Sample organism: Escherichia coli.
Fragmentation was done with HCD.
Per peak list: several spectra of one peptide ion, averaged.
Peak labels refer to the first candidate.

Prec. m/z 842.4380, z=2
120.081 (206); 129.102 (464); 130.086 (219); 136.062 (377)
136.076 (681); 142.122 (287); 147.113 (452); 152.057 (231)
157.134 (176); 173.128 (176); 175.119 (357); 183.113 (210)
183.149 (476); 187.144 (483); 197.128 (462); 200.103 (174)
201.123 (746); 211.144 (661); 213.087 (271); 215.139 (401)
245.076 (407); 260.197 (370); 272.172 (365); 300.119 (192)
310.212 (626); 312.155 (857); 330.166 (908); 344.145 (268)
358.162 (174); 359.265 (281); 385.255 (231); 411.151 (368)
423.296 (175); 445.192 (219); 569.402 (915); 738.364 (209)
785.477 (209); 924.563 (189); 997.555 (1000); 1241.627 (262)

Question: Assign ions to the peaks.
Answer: y(1) 147.11, y(2) 260.20, y(3) 359.27, y(5) 569.40, y(7) 785.48, y(9) 997.56, y(11) 1241.63, b(2) 215.14, b(3) 330.17, y(1)-H2O 129.10, y(1)-NH3 130.09, b(2)-H2O 197.13, b(3)-H2O 312.16, a(2) 187.14, int. PI-CO 183.15, int. PI 211.14, int. PD 213.09, int. DE 245.08, int. PDS 300.12, int. PIV 310.21, int. DLD 344.15, int. LDE 358.16, int. PIVL 423.30, int. TDLD 445.19

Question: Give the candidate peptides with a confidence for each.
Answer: LTDLDEPDSEPIVLK
ID confidence: very high, 99%

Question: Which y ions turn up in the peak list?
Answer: y1, y2, y3, y5, y7, y9 and y11.

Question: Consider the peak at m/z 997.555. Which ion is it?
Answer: m/z 997.555, ion y(9), the last 9 residues (PDSEPIVLK), charge 1+.

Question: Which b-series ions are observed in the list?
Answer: b2 and b3.

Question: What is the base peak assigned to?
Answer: m/z 997.555 is due to y(9), that is, the last 9 residues (PDSEPIVLK), charge 1+.